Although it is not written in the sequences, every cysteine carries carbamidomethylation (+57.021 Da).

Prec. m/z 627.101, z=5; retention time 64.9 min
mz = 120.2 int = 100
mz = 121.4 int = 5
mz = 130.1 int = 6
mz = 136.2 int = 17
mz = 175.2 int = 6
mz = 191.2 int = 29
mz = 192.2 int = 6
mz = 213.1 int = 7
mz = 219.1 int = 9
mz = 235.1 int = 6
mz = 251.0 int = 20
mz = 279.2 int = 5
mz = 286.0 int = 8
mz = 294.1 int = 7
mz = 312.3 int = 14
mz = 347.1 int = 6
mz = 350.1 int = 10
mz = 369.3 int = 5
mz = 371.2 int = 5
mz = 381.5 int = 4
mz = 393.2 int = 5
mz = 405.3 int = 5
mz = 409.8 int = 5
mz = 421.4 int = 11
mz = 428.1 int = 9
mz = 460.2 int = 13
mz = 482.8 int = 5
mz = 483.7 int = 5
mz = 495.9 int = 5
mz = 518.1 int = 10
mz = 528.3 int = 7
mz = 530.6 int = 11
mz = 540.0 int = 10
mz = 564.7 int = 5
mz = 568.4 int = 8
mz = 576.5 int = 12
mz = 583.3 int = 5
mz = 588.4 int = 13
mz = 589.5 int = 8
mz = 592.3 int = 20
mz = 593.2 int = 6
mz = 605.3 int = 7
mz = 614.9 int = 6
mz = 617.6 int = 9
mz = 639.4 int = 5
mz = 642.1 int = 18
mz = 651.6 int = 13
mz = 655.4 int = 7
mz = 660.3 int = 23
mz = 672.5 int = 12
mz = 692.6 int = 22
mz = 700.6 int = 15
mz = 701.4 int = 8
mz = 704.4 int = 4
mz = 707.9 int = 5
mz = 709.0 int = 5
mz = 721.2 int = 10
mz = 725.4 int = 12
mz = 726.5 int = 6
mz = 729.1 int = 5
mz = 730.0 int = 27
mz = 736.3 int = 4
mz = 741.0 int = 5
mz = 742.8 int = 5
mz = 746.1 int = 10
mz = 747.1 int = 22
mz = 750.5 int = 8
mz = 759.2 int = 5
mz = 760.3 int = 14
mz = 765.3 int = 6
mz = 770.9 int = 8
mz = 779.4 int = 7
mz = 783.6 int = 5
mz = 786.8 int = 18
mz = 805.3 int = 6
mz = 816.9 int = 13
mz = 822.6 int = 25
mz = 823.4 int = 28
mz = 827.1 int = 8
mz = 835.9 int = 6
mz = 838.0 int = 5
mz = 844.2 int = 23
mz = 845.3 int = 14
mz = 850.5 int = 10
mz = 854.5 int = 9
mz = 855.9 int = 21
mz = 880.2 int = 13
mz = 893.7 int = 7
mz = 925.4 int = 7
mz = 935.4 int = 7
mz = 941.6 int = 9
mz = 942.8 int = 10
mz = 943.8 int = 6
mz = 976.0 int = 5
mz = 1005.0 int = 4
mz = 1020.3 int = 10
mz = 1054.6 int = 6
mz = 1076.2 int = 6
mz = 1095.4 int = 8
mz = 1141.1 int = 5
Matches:
1. FADYAVGEKIDHVDGMTVEEAEHQIATR (confidence 0.99)
Mods: none; Formula: C135H207N37O47S; Calculated monoisotopic mass: 3130.4666 Da; Explained intensity: 34%; Measured neutral mass: 3130.469 Da
Annotation: 120.2 -> imm(F), 136.2 -> imm(Y), 175.2 -> y1, 191.2 -> a2, 219.1 -> b2, 347.1 -> y3, 460.2 -> y4, 568.4 -> b5, 588.4 -> y5, 592.3 -> y10²⁺, 692.6 -> y12²⁺, 725.4 -> y6, 726.5 -> y6 iso1, 760.3 -> b21³⁺ or y20³⁺, 786.8 -> y14²⁺, 822.6 -> y22³⁺, 844.2 -> y15²⁺, 854.5 -> y7, 1054.6 -> y9, 1076.2 -> y19²⁺

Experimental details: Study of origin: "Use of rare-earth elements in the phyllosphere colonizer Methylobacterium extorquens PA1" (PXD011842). The sample comes from Methylorubrum extorquens PA1. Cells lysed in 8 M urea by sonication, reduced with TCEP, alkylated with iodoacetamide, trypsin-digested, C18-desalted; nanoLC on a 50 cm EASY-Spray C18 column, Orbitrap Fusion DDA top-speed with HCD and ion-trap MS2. Proteolytic enzyme: trypsin. Note that the data were acquired on Orbitrap Fusion with HCD fragmentation. Fragment m/z values are accurate only to about 0.5.